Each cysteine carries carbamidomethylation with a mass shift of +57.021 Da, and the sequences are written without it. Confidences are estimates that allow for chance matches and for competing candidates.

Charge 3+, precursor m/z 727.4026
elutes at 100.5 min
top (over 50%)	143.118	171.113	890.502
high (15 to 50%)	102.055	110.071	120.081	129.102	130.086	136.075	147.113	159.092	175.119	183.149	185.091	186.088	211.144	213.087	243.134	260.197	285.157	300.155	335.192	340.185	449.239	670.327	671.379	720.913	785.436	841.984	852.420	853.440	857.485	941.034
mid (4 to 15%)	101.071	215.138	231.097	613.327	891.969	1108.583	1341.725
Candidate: GLETPIEVGEIRPVQINTSK (confidence 0.99)
Mass error: +0.5 ppm | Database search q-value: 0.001 | Source protein: Uncharacterized protein (DPMN_118122, A0A9D4JN80) | Location: 2110-2129 | Neutral mass: 2179.186 Da | Residues whose order the peaks leave open: G1-L2, G9-I16, T18-S19
Ion assignments: 147.113 -> y1+ | 335.192 -> y3+ | 449.239 -> y4+ | 671.379 -> y12++ | 720.913 -> y13++ | 785.436 -> y14++ | 841.984 -> y15++ | 890.502 -> y16++ | 941.034 -> y17++ | 171.113 -> b2+ | 300.155 -> b3+ | 129.102 -> y1-H2O+ | 130.086 -> y1-NH3+ | 159.092 -> y3-H2O++ | 857.485 -> b16-H2O++ | 143.118 -> a2+ | 183.149 -> int PI-CO | 211.144 -> int PI | 213.087 -> int ET-H2O | 215.138 -> int LE-CO | 231.097 -> int ET | 243.134 -> int LE | 340.185 -> int PIE | 101.071 -> Q immonium | 102.055 -> E immonium

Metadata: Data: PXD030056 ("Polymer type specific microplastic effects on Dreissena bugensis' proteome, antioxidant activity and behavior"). Sample from Dreissena rostriformis bugensis. Digestion of the proteins employed trypsin. The mass spectrometer was Q Exactive HF-X.